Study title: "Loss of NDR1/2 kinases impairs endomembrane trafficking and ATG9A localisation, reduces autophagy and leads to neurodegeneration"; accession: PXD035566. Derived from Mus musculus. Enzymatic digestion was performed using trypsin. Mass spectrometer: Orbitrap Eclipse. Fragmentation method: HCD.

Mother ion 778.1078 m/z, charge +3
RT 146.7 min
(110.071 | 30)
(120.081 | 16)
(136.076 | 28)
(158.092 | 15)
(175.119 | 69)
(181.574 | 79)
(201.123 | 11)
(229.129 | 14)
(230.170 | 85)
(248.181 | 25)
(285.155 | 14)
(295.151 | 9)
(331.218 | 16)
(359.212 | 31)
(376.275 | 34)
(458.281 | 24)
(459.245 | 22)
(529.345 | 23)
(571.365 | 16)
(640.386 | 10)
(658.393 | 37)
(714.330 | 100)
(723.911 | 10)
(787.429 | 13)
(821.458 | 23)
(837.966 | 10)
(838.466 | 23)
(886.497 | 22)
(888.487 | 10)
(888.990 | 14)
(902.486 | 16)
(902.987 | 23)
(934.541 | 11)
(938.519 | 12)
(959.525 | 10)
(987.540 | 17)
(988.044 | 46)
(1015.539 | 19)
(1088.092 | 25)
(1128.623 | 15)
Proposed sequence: (tmt)-EVLSYLNRLEVEELGLAR, probability 0.99
Modifications: a TMT 6/10/11-plex tag on the N-terminus
Formula: C101[13C]4H175N26[15N]O32
Error: +0.6 ppm
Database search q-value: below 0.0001
Taxon: Mus musculus
Observed mass: 2331.302 Da
Assignments: 136.076 (immonium Y), 158.092 (y1-NH3), 175.119 (y1), 201.123 (int. LS), 229.129 (y2-NH3), 230.170 (cleaved tag), 331.218 (a1), 359.212 (b1), 458.281 (b2), 529.345 (y5), 571.365 (b3), 640.386 (b4-H2O), 658.393 (b4), 723.911 (b10²⁺), 787.429 (y7), 821.458 (b5), 837.966 (b12²⁺), 886.497 (y8), 902.486 (b13²⁺), 902.987 (b13²⁺+i), 934.541 (b6), 987.540 (b15²⁺), 1015.539 (y9), 1128.623 (y10)